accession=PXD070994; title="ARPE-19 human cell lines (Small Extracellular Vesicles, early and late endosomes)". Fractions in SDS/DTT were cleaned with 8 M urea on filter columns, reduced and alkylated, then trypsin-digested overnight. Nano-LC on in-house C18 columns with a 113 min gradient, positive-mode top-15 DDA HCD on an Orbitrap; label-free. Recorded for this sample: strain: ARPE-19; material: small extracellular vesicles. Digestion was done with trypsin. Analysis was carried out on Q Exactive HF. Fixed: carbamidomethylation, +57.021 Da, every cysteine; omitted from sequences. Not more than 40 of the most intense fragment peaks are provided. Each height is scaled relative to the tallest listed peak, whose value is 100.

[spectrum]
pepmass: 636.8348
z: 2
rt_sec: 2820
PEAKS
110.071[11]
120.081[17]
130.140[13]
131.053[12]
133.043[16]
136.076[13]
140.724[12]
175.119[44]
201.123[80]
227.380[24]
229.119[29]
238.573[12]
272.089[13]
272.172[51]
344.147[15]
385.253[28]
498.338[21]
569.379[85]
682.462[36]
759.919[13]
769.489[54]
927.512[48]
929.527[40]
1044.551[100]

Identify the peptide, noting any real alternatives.
#1 VEDCSIALLPR [99%]

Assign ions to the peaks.
mz,ion
133.043,Imm-C(cam)
175.119,y1+
201.123,a2+
229.119,b2+
272.172,y2+
344.147,b3+
385.253,y3+
498.338,y4+
569.379,y5+
682.462,y6+
769.489,y7+
929.527,y8+
1044.551,y9+

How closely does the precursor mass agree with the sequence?
Against the calculated m/z of 636.8345, the error is +0.5 ppm.

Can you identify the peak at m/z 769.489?
m/z 769.489 is assigned as y7+, that is, the last 7 residues (SIALLPR), charge 1+.